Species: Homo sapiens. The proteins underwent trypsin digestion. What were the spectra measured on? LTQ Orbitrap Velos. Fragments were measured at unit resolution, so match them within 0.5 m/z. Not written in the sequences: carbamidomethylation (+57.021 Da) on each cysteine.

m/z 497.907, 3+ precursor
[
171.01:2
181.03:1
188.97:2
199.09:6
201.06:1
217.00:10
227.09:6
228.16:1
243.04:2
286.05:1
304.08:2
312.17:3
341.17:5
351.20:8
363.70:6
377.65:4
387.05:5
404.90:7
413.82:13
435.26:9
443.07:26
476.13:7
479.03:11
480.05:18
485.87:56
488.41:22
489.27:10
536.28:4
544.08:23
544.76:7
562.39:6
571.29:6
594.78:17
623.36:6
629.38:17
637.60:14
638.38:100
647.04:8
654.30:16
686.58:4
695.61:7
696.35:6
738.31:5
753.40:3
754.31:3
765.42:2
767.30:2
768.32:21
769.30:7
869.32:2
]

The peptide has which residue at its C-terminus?
Residue: arginine (R).

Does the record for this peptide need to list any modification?
Yep: a heavy SILAC label on R8 and a heavy SILAC label on R13.

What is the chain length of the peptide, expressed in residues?
Number of residues: 13.

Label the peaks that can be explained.
199.09 [b2-H2O] | 217.00 [b2] | 304.08 [b3] | 312.17 [y2] | 413.82 [b8^2] | 443.07 [y7^2] | 544.08 [y9^2] | 594.78 [y10^2] | 629.38 [y11-H2O^2] | 638.38 [y11^2]

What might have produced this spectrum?
TDSTSDGR(+6)PAWMR(+6) (confidence 0.99)

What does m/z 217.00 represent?
The signal at m/z 217.00 corresponds to b2, namely the first 2 residues (TD), charge 1+.

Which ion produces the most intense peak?
m/z 638.38 is identified as y11^2, representing the last 11 residues (STSDGRPAWMR), charge 2+.

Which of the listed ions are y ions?
y2, y7, y9, y10 and y11.